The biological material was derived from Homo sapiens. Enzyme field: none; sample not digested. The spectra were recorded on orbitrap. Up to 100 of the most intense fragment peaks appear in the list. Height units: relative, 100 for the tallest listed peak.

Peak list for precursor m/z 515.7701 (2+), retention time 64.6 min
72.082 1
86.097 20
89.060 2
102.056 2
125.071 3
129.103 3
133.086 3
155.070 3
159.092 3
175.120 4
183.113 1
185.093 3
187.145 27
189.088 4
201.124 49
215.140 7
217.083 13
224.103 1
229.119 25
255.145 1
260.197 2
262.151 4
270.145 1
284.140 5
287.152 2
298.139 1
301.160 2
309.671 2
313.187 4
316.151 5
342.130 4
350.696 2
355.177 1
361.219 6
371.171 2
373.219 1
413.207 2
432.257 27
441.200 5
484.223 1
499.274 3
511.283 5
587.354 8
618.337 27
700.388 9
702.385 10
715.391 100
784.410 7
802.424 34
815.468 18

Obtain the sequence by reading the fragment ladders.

Precursor m/z = 515.7701, charge = 2+, neutral mass = 1029.526 Da.

Beginning at water plus a proton (19.018), read the y ions from the C-terminus:
y1 175.120: +156.102 = R
y2 262.151: +87.031 = S
y3 361.219: +99.068 = V
y4 432.257: +71.038 = A
y5 618.337: +186.080 = W
y6 715.391: +97.054 = P
y7 802.424: +87.033 = S
From: last y ion; to: whole peptide (MH+); difference: 228.11 = a gap (could be D + L/I, or E + V, or M + P, in either order)

b ladder, starting at 1.007 for a proton, read from the N-terminus:
b2 229.119: +228.112 = a gap (could be D + L/I, or E + V, or M + P, in either order)
b3 316.151: +87.032 = S
b4 413.207: +97.056 = P

These singly charged ions give only part of the sequence: [228.112 Da]SPWAVSR.

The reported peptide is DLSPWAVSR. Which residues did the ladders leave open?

228.112 Da is DL, whose residues add up to 228.111.
Total: 1029.524 Da calculated, 1029.526 Da from the precursor.

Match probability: 99%
Peaks accounted for: 175.120 [y1], 262.151 [y2], 361.219 [y3], 432.257 [y4], 618.337 [y5], 309.671 [y5 2+], 715.391 [y6], 802.424 [y7], 229.119 [b2], 316.151 [b3], 413.207 [b4], 301.160 [y5-NH3 2+], 784.410 [y7-H2O], 298.139 [b3-H2O], 201.124 [a2], 185.093 [internal SP], 284.140 [internal PW], 355.177 [internal PWA], 371.171 [internal SPW], 72.082 [imm. V], 86.097 [imm. L/I], 159.092 [imm. W]